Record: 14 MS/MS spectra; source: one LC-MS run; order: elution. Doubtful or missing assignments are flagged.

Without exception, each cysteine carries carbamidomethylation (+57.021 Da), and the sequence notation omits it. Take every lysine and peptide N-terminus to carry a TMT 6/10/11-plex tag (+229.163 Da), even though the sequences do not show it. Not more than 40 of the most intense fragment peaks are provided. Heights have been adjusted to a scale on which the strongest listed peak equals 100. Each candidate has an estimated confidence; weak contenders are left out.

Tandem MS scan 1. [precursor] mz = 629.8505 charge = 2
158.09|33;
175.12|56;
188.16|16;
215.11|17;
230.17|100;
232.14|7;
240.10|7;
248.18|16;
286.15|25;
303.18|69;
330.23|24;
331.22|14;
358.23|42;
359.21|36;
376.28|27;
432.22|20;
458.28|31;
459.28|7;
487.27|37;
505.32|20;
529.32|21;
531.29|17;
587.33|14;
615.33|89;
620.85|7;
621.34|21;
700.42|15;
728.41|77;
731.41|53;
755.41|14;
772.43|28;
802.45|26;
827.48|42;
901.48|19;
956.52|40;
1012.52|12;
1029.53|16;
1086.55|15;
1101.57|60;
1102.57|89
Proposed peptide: QEQLVEAGR
Certainty: near certain
Modifications: only the fixed ones
Error: -1.2 ppm
Share of listed intensity explained: 64%
Order not shown by the fragments: none
Matched peaks:
158.09: y1-NH3
175.12: y1
215.11: y2-NH3
230.17: intact tag
232.14: y2
286.15: y3-NH3
303.18: y3
330.23: a1
358.23: b1
432.22: y4
459.28: a2
487.27: b2
531.29: y5
587.33: a3
615.33: b3
620.85: precursor-H2O++
621.34: precursor-NH3++
700.42: a4
728.41: b4
755.41: y7-NH3
772.43: y7
827.48: b5
901.48: y8
956.52: b6

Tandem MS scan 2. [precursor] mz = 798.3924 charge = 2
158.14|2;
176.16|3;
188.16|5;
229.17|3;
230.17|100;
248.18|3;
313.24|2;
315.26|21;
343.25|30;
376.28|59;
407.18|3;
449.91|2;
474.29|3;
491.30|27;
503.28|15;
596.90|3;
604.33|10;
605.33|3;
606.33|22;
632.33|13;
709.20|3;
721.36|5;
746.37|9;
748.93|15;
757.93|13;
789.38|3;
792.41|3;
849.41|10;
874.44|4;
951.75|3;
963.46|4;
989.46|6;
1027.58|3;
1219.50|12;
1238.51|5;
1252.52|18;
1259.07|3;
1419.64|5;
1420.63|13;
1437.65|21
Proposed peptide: ICENGADDDK with an M+1 precursor
Certainty: near certain
Modifications: only the fixed ones
Share of listed intensity explained: 75%
Order not shown by the fragments: G5-A6
Matched peaks:
230.17: intact tag
315.26: a1
343.25: b1
376.28: y1
491.30: y2
503.28: b2
604.33: a3
606.33: y3
632.33: b3
721.36: y4
746.37: b4
789.38: precursor-NH3++
849.41: y6
963.46: y7
989.46: b7
1219.50: b9
1252.52: y9

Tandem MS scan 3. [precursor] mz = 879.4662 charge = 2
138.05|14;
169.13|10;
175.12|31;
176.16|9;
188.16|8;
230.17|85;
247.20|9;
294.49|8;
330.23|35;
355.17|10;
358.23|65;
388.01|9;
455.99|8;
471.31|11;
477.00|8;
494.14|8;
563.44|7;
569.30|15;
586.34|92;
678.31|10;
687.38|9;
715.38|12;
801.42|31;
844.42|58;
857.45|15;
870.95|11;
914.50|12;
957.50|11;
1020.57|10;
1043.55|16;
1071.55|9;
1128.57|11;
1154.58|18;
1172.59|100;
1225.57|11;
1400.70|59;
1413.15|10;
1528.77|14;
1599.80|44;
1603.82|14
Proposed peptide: QLDEELGGTPVQSR
Certainty: near certain
Modifications: only the fixed ones
Error: +1.1 ppm
Share of listed intensity explained: 73%
Order not shown by the fragments: P10-S13
Matched peaks:
175.12: y1
230.17: intact tag
330.23: a1
358.23: b1
471.31: b2
569.30: b3-NH3
586.34: b3
687.38: y6
715.38: b4
801.42: y8
844.42: b5
870.95: precursor-NH3++
914.50: y9
957.50: b6
1043.55: y10
1071.55: b8
1154.58: b9-H2O
1172.59: b9
1400.70: y13

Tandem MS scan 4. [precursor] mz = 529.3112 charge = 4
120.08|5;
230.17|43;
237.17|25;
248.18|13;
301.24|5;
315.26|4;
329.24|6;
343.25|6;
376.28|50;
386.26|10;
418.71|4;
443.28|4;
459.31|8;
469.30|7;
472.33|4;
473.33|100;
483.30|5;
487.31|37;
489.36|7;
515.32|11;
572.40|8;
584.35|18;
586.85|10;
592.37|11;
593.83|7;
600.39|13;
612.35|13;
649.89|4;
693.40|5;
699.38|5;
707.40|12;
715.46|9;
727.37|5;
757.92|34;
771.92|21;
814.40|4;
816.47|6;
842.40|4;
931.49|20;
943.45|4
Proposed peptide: VGTITDDVRVQEVPK
Certainty: near certain
Modifications: only the fixed ones
Error: +0.4 ppm
Share of listed intensity explained: 76%
Order not shown by the fragments: T5-D6, V8-R9, V10-Q11
Matched peaks:
230.17: intact tag
237.17: y2++
301.24: a1
329.24: b1
376.28: y1
386.26: b2
459.31: a3
469.30: b3-H2O
473.33: y2
483.30: internal-VRVQ
487.31: b3
572.40: y3
592.37: y8++
593.83: b9++
600.39: b4
649.89: y9++
707.40: b11++
757.92: y11++
771.92: b12++
816.47: b6
931.49: b7

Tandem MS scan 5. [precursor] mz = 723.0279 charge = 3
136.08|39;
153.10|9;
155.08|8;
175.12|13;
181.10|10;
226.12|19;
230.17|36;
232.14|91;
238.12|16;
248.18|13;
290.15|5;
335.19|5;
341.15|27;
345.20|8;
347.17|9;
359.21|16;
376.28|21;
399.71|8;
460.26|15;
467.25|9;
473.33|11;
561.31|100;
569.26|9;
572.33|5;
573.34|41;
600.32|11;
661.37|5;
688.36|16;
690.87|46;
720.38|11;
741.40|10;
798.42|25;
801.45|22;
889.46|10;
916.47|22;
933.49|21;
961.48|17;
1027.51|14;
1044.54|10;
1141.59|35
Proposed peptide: ETM[Oxidation]TPGYPQDLDIIDGR with an M+1 precursor
Certainty: toss-up
Could also be: ETMTP[Oxidation]GYPQDLDIIDGR with an M+1 precursor (toss-up)
Matched peaks, taking the likeliest candidate:
136.08: imm. Y
155.08: internal-PG
175.12: y1
226.12: internal-PQ
230.17: intact tag
232.14: y2
341.15: internal-PQD
347.17: y3
359.21: b1
460.26: b2
569.26: internal-PQDLD
573.34: y5
688.36: y6
741.40: b5-CH4SO
798.42: b6-CH4SO
801.45: y7
916.47: y8
961.48: b7-CH4SO
1027.51: y9-NH3
1044.54: y9
1141.59: y10

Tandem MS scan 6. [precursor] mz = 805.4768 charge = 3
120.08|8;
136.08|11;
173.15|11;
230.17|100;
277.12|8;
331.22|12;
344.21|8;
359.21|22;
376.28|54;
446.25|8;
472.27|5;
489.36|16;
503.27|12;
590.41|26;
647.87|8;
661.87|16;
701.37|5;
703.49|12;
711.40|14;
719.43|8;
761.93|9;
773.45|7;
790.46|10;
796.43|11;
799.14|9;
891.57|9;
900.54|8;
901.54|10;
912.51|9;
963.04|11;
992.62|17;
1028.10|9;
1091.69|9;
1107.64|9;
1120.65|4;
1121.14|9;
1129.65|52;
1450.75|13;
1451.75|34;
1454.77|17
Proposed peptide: ESGPTTYKVTSTLTIK with an M+1 precursor
Certainty: near certain
Modifications: only the fixed ones
Share of listed intensity explained: 64%
Order not shown by the fragments: P4-T5, T6-K8, S11-T12
Matched peaks:
136.08: imm. Y
230.17: intact tag
331.22: a1
359.21: b1
376.28: y1
446.25: b2
489.36: y2
503.27: b3
590.41: y3
661.87: b8++
701.37: b5
703.49: y4
711.40: b9++
761.93: b10++
796.43: b11-H2O++
799.14: precursor-H2O+++
891.57: y6
912.51: b13++
963.04: b14++
992.62: y7
1028.10: y15++
1091.69: y8

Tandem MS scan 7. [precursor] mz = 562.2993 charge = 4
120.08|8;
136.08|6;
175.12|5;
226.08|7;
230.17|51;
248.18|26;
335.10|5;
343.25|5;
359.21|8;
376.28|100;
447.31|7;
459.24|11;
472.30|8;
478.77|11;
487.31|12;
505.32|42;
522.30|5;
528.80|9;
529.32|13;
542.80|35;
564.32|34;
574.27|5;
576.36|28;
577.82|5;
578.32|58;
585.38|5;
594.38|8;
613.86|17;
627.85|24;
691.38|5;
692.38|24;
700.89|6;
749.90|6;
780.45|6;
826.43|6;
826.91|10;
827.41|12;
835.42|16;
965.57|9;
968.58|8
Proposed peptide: NDDRLLQAVENGDAEK with an M+1 precursor
Certainty: very likely
Could also be: NDDRLLQAVEN[Deamidated]GDAEK (long shot)
Modifications: only the fixed ones
Share of listed intensity explained: 68%
Order not shown by the fragments: N1-D2, R4-L6, N11-G12
Matched peaks, taking the likeliest candidate:
230.17: intact tag
376.28: y1
459.24: b2
478.77: b6++
487.31: y2-H2O
505.32: y2
542.80: b7++
574.27: b3
576.36: y3
578.32: b8++
627.85: b9++
691.38: y4
692.38: b10++
749.90: y12-NH3++
826.43: b5-NH3
826.91: b13-NH3++
827.41: b13-NH3++ M+1
835.42: b13++

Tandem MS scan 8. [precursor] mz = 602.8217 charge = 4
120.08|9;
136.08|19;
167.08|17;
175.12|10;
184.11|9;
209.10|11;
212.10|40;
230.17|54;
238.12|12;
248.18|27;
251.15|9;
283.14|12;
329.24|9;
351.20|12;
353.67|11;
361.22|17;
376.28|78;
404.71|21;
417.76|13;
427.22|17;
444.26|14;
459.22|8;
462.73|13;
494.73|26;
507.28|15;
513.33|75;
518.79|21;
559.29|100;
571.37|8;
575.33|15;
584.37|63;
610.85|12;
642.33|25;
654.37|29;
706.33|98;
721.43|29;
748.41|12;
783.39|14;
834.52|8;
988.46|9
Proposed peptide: VDDM[Oxidation]PNALSALSDLHAHK
Certainty: near certain
Modifications: oxidation on M4
Error: +0.2 ppm
Share of listed intensity explained: 75%
Order not shown by the fragments: P5-A7, S12-D13
Matched peaks:
184.11: internal-PN-CO
209.10: internal-HA
212.10: internal-PN
230.17: intact tag
251.15: internal-LH
283.14: internal-PNA
329.24: b1
361.22: y4++
376.28: y1
417.76: y5++
444.26: b2
513.33: y2
518.79: y7++
559.29: b3
575.33: y8++
584.37: y3
610.85: y9++
642.33: b4-CH4SO
654.37: y10++
706.33: b4
721.43: y4
834.52: y5
988.46: b7

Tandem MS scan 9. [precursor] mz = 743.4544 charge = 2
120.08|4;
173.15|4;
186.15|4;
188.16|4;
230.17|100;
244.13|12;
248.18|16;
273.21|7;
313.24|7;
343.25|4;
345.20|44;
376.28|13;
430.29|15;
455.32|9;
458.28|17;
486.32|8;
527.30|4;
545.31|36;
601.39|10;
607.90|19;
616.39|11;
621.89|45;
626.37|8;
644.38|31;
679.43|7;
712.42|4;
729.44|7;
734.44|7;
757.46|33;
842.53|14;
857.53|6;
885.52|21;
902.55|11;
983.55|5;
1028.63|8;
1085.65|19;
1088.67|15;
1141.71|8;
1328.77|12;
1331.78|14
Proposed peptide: DLSVLQKPQ
Certainty: near certain
Modifications: only the fixed ones
Error: -1.7 ppm
Share of listed intensity explained: 73%
Order not shown by the fragments: P8-Q9
Matched peaks:
230.17: intact tag
244.13: y2
345.20: b1
430.29: a2
455.32: internal-KP
458.28: b2
486.32: internal-QK
527.30: b3-H2O
545.31: b3
601.39: y3
616.39: a4
621.89: b7++
626.37: b4-H2O
644.38: b4
712.42: y4-NH3
729.44: y4
734.44: precursor-H2O++
757.46: b5
842.53: y5
857.53: a6
885.52: b6
1028.63: y7
1141.71: y8

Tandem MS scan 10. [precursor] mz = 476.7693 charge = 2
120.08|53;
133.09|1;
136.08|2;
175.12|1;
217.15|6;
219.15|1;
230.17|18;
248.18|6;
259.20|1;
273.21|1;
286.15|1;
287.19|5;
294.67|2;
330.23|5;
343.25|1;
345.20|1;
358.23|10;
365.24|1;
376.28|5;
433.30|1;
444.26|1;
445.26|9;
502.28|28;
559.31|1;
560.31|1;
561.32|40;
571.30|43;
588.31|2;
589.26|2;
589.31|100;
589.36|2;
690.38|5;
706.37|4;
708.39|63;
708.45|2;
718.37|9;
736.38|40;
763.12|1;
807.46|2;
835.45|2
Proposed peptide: GASGSFVV
Certainty: near certain
Modifications: only the fixed ones
Error: +1.3 ppm
Share of listed intensity explained: 90%
Order not shown by the fragments: none
Matched peaks:
120.08: imm. F
217.15: y2
230.17: intact tag
259.20: a1
287.19: b1
330.23: a2
358.23: b2
445.26: b3
502.28: b4
561.32: a5
571.30: b5-H2O
589.31: b5
708.39: a6
718.37: b6-H2O
736.38: b6
807.46: a7
835.45: b7

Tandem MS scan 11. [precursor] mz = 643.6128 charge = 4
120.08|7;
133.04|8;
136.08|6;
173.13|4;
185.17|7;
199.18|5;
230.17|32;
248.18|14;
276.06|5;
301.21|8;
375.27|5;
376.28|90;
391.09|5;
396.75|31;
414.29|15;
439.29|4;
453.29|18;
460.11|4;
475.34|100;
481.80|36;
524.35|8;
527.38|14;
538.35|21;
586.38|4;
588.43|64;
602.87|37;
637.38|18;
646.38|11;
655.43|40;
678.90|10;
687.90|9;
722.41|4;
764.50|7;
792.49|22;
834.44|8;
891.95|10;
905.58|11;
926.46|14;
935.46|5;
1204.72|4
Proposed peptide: AILQHLGLESTCDDSIIVK with an M+1 precursor
Certainty: near certain
Modifications: only the fixed ones
Share of listed intensity explained: 88%
Order not shown by the fragments: T11-D13
Matched peaks:
133.04: imm. C(cam)
230.17: intact tag
276.06: internal-CD
301.21: b1
376.28: y1
391.09: internal-CDD
396.75: b5++
414.29: b2
453.29: b6++
475.34: y2
481.80: b7++
527.38: b3
538.35: b8++
588.43: y3
602.87: b9++
637.38: b10-H2O++
646.38: b10++
655.43: b4
687.90: b11-H2O++
764.50: a5
792.49: b5
834.44: b13++
891.95: b14++
905.58: b6
926.46: b15-H2O++
935.46: b15++
1204.72: b9

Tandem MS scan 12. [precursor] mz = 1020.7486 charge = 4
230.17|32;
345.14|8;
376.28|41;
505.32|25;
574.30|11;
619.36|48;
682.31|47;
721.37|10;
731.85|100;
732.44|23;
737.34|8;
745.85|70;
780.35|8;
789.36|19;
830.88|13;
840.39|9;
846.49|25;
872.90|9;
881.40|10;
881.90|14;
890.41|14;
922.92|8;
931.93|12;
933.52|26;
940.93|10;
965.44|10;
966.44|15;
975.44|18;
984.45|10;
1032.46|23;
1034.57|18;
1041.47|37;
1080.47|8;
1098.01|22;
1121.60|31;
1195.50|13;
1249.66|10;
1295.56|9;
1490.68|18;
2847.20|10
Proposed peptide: EGSAFEDDDM[Oxidation]LVSTTTSNLLLESEQSTSNLNEK with an M+1 precursor
Certainty: very likely
Modifications: oxidation on M10
Share of listed intensity explained: 44%
Order not shown by the fragments: E1-A4, E6-D7, M10-E24
Matched peaks:
230.17: intact tag
345.14: internal-SEQ
376.28: y1
505.32: y2
574.30: b4
619.36: y3
721.37: b5
732.44: y4
846.49: y5
933.52: y6
965.44: b7
966.44: b7 M+1
1034.57: y7
1080.47: b8
1121.60: y8
1195.50: b9
1249.66: y9
1490.68: b12-CH4SO

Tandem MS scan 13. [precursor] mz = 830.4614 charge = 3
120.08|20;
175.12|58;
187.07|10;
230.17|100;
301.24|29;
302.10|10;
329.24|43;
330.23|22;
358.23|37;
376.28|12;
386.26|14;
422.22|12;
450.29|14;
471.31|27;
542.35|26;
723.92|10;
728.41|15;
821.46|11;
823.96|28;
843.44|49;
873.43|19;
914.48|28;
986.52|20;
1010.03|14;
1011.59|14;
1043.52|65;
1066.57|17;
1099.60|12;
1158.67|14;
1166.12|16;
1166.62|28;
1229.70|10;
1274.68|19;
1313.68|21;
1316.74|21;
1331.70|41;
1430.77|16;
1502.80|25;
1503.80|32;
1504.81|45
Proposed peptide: QLAGEDAEISAFELQTILRR
Certainty: very likely
Modifications: only the fixed ones
Error: +5.4 ppm
Share of listed intensity explained: 59%
Order not shown by the fragments: G4-E5, I9-E13, L14-R19
Matched peaks:
120.08: imm. F
175.12: y1
187.07: internal-GE
230.17: intact tag
302.10: internal-GED
330.23: a1
358.23: b1
450.29: y7++
471.31: b2
542.35: b3
723.92: y12++
728.41: b5
823.96: y14++
843.44: b6
914.48: b7
1010.03: y18++
1011.59: y8-NH3
1043.52: b8
1066.57: y19++
1158.67: y9-NH3
1229.70: y10-NH3
1316.74: y11-NH3

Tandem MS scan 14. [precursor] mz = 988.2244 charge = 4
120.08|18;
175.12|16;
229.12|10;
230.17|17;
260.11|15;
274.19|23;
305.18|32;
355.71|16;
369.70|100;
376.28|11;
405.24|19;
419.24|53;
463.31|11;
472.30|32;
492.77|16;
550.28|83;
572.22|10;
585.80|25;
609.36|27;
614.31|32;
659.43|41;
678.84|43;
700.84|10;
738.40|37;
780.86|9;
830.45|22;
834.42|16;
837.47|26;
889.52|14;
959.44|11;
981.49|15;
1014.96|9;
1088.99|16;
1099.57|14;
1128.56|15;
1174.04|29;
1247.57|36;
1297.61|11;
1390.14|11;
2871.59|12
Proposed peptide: LEHEVFDAGEVFGIMQVEEVEEEEDEAAREVR with an M+1 precursor
Certainty: near certain
Modifications: only the fixed ones
Share of listed intensity explained: 79%
Order not shown by the fragments: L1-E2, G13-I14, M15-Q16, V17-E19, V20-D25, E26-E30
Matched peaks:
120.08: imm. F
175.12: y1
229.12: internal-EV
230.17: intact tag
260.11: internal-MQ
274.19: y2
305.18: b3++
369.70: b4++
419.24: b5++
472.30: b2
492.77: b6++
550.28: b7++
585.80: b8++
609.36: b3
614.31: b9++
678.84: b10++
738.40: b4
780.86: y13++
830.45: y7
837.47: b5
959.44: y16++
1014.96: y17-NH3++
1088.99: y18++
1099.57: b7
1174.04: y20++
1247.57: y21++
1390.14: y24++

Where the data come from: The biological source of the sample is Homo sapiens. Sample conditions: material: lung tissue; clinical group: never-smoker lung adenocarcinoma without EGFR or ALK alteration; extract: tryptic peptides, high-pH reversed-phase fraction, global proteome; fraction: 14. Enzyme used for proteolysis: trypsin. Instrument and fragmentation method: Q Exactive, HCD.